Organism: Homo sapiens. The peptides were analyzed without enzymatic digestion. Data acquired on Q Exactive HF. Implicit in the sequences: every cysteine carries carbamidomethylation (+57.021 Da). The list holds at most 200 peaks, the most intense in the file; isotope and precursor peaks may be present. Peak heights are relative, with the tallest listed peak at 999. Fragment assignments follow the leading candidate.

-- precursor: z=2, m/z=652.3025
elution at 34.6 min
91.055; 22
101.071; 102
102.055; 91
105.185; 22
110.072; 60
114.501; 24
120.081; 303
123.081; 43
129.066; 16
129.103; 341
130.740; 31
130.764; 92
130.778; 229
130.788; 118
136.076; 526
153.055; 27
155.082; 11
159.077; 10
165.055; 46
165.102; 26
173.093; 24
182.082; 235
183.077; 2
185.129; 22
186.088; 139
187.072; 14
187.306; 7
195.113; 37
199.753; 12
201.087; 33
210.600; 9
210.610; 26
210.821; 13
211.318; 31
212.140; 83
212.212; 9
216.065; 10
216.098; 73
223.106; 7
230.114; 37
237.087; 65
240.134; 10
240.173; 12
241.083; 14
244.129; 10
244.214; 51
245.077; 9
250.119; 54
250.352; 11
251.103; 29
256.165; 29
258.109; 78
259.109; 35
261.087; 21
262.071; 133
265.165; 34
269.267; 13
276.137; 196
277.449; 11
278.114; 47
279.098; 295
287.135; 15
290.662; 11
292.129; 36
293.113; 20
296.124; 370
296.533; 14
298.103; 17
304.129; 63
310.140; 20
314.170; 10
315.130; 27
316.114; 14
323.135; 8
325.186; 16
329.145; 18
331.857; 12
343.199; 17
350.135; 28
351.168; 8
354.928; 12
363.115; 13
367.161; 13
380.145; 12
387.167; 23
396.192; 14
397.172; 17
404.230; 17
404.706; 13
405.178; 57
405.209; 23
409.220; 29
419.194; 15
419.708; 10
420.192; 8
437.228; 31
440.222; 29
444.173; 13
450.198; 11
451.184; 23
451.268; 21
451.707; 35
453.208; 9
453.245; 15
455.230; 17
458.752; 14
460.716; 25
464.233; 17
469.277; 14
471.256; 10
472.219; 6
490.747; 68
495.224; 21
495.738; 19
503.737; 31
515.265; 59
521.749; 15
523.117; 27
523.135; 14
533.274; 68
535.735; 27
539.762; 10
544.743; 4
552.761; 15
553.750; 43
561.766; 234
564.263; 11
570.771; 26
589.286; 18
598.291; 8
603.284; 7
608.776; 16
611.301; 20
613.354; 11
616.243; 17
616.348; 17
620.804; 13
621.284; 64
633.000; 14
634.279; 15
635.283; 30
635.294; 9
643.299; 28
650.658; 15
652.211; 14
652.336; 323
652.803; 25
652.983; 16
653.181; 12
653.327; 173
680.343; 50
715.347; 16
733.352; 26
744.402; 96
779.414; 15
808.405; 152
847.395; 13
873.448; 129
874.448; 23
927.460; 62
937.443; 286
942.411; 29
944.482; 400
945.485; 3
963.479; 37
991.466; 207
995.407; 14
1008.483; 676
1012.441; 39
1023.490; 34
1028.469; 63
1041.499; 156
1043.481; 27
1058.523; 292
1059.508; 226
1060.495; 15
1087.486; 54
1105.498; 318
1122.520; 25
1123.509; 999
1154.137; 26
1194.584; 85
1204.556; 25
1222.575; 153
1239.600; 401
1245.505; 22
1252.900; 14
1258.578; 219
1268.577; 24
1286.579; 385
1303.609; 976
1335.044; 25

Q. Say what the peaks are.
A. 182.082 = y1, 296.124 = y2, 367.161 = y3, 1028.469 = y8, 276.137 = b2, 404.230 = b3, 533.274 = b4, 680.343 = b5, 808.405 = b6, 404.706 = b6^2, 937.443 = b7, 1008.483 = b8, 1122.520 = b9, 561.766 = b9^2, 278.114 = y2-H2O, 279.098 = y2-NH3, 350.135 = y3-NH3, 212.140 = b2-CH4SO, 469.277 = b4-CH4SO, 515.265 = b4-H2O, 616.348 = b5-CH4SO, 744.402 = b6-CH4SO, 396.192 = b6-NH3^2, 873.448 = b7-CH4SO, 460.716 = b7-NH3^2, 944.482 = b8-CH4SO, 495.738 = b8-H2O^2, 1058.523 = b9-CH4SO, 1105.498 = b9-NH3, 552.761 = b9-H2O^2, 643.299 = p-H2O^2, 315.130 = internal-EAN, 329.145 = internal-QEA, 387.167 = internal-M(ox)KE-H2O, 405.178 = internal-M(ox)KE, 101.071 = imm(Q), 102.055 = imm(E), 120.081 = imm(F), 136.076 = imm(Y), 874.448 = b7-CH4SO iso1, 945.485 = b8-CH4SO iso1

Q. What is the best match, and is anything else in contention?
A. KM(ox)KEFQEANY
How sure: 0.99

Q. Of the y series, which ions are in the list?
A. y1, y2, y3 and y8.

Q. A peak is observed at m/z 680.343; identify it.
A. At m/z 680.343: b5, corresponding to the first 5 residues (KMKEF), charge 1+.

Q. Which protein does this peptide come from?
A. Polyhomeotic-like protein 1 (PHC1, P78364), residues 841 to 850.